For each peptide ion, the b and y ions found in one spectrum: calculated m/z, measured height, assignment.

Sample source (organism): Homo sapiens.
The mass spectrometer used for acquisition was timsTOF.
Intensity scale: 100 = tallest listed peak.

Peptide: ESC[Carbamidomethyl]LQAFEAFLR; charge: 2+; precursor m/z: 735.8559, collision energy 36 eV
(377.113,51.7) <b3>
(618.255,100.0) <b5>
(635.351,49.2) <y5>
(689.292,66.7) <b6>
(782.420,90.8) <y6>
(853.457,51.7) <y7>
(981.515,40.8) <y8>
(1094.599,8.3) <y9>

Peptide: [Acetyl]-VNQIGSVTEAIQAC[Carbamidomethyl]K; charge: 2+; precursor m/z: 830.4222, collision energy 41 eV
(378.181,88.7) <y3>
(384.188,100.0) <b3>
(506.239,62.3) <y4>
(619.323,53.8) <y5>
(641.325,18.9) <b6>
(920.451,74.5) <y8>
(1019.519,81.2) <y9>

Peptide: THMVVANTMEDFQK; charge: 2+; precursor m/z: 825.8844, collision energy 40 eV
(239.114,49.3) <b2>
(275.171,32.4) <y2>
(370.154,78.4) <b3>
(422.240,36.2) <y3>
(469.223,100.0) <b4>
(537.267,55.4) <y4>
(568.291,52.6) <b5>
(639.328,45.1) <b6>
(666.309,26.8) <y5>
(753.371,55.9) <b7>
(797.350,25.3) <y6>
(854.419,23.0) <b8>
(898.398,23.0) <y7>
(985.459,47.4) <b9>
(1012.440,50.2) <y8>
(1083.478,42.7) <y9>
(1114.502,37.1) <b10>
(1182.546,10.3) <y10>
(1229.529,19.7) <b11>
(1281.614,32.4) <y11>
(1376.597,22.1) <b12>
(1412.655,4.2) <y12>

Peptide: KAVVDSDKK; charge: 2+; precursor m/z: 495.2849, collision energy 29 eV
(275.208,67.2) <y2>
(477.267,75.3) <y4>
(513.303,39.1) <b5>
(592.294,77.0) <y5>
(600.335,33.9) <b6>
(715.362,98.8) <b7>
(790.430,100.0) <y7>
(843.457,46.6) <b8>
(861.468,28.7) <y8>

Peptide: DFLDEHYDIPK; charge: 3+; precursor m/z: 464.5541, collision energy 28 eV
(244.166,96.1) <y2>
(357.250,48.1) <y3>
(508.738,80.8) <y8²⁺>
(565.280,95.2) <y9²⁺>
(623.275,49.0) <b10²⁺>
(635.340,47.1) <y5>
(901.441,84.6) <y7>
(920.378,27.9) <b7>
(1016.468,26.0) <y8>
(1035.405,100.0) <b8>

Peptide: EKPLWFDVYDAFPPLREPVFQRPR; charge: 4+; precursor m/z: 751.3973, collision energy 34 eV
(654.361,67.2) <b5>
(697.904,66.4) <y11²⁺>
(746.431,100.0) <y12²⁺>
(855.484,58.2) <y14²⁺>
(899.521,55.8) <y7>
(988.009,63.1) <b16²⁺>
(994.529,63.9) <y16²⁺>
(1101.057,80.3) <b18²⁺>
(1101.576,78.7) <y18²⁺>
(1175.111,31.2) <y19²⁺>
(1268.150,54.9) <y20²⁺>

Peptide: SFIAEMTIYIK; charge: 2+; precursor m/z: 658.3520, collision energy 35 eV
(235.108,44.7) <b2>
(348.192,70.6) <b3>
(423.260,38.4) <y3>
(536.344,56.2) <y4>
(637.392,64.3) <y5>
(768.432,45.5) <y6>
(897.475,47.3) <y7>
(968.512,37.5) <y8>
(1081.596,100.0) <y9>

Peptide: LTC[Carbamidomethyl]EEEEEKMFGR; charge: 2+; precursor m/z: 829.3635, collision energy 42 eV
(375.170,58.6) <b3>
(379.209,98.1) <y3>
(504.212,71.1) <b4>
(510.249,58.6) <y4>
(633.255,56.7) <b5>
(638.344,100.0) <y5>
(767.387,46.1) <y6>
(891.340,50.0) <b7>
(896.429,86.5) <y7>
(1025.472,91.4) <y8>
(1154.515,42.3) <y9>
(1283.557,53.9) <y10>